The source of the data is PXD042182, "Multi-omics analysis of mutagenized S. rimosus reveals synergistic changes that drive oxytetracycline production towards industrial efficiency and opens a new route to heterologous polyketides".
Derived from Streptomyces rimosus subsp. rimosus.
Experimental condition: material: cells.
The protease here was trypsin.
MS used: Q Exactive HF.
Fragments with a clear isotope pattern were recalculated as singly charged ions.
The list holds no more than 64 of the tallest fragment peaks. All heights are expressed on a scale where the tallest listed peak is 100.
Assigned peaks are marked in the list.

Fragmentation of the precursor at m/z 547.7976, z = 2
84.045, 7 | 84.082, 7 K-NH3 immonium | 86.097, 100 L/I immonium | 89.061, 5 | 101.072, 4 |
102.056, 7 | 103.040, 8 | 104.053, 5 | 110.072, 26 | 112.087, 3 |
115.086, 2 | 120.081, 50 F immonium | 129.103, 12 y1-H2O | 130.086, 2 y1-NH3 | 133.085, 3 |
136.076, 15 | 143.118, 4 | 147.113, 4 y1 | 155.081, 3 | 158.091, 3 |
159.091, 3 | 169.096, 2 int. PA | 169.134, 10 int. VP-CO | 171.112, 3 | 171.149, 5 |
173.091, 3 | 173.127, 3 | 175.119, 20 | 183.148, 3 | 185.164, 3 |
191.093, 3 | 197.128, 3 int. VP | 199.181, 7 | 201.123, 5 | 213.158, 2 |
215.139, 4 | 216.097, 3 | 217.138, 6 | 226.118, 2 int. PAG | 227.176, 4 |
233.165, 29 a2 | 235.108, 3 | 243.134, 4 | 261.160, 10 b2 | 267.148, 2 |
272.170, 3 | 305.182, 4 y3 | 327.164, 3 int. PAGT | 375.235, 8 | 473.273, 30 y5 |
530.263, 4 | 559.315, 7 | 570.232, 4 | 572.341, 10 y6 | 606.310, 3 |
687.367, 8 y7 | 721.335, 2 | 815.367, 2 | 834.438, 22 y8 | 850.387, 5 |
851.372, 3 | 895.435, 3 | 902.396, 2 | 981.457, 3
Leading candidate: LFFDVPAGTK
Est. probability: 99%
Other contenders: none
Modified residues: none | Molecular formula: C53H79N11O14 | Calculated monoisotopic mass: 1093.5808 Da | Error: -0.1 ppm | Bonds covered: 6 of 9 | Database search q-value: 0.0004 | From protein: TQXA domain-containing protein (SRIMR7_26685, A0ABY3Z6I0) | Residues: 254-263 | Species: Streptomyces rimosus